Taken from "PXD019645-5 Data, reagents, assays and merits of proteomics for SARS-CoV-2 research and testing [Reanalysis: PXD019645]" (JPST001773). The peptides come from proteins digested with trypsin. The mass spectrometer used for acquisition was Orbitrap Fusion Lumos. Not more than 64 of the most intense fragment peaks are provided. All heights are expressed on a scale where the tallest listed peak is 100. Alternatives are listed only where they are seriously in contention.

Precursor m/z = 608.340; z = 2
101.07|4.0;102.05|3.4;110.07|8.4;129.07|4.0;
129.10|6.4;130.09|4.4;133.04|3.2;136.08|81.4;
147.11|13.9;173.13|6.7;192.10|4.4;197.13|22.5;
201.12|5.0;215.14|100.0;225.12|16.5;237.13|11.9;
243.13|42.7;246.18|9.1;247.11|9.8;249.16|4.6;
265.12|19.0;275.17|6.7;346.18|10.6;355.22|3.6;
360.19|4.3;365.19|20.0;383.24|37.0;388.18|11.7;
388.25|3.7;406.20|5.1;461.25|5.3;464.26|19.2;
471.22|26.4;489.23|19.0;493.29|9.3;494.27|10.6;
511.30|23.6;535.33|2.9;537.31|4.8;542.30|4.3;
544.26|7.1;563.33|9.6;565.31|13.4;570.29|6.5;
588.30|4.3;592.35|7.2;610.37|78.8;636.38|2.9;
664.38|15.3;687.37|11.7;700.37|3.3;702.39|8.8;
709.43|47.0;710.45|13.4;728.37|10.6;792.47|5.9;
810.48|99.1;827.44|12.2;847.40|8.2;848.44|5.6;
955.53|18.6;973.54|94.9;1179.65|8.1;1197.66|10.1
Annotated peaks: 215.14 = a2, 810.48 = y7, 973.54 = y8, 136.08 = Imm-Y, 610.37 = y5, 709.43 = y6, 243.13 = b2, 383.24 = y3, 511.30 = y4, 365.19 = internal VQH, 464.26 = internal VVQH, 489.23 = b4-H2O, 265.12 = internal YT, 955.53 = y8-H2O, 225.12 = b2-H2O, 147.11 = y1, 687.37 = b6-H2O, 388.18 = b3-H2O, 494.27 = y4-NH3, 247.11 = internal YT-H2O, 493.29 = y4-H2O, 246.18 = y2, 110.07 = Imm-H, 173.13 = internal TV-CO, 129.10 = y1-H2O, 792.47 = y7-H2O, 406.20 = b3, 201.12 = internal TV, 130.09 = y1-NH3, 588.30 = b5-H2O, 101.07 = Imm-Q, 355.22 = y6^2+, 102.05 = a1
Peptide: ELYTVVQHVK
Match probability: 99%
Alternative assignments: none close
Calculated monoisotopic mass: 1214.6659 Da | Matched intensity: 76% | Bonds covered: 8 of 9 | Stretches of unproven order: E1-L2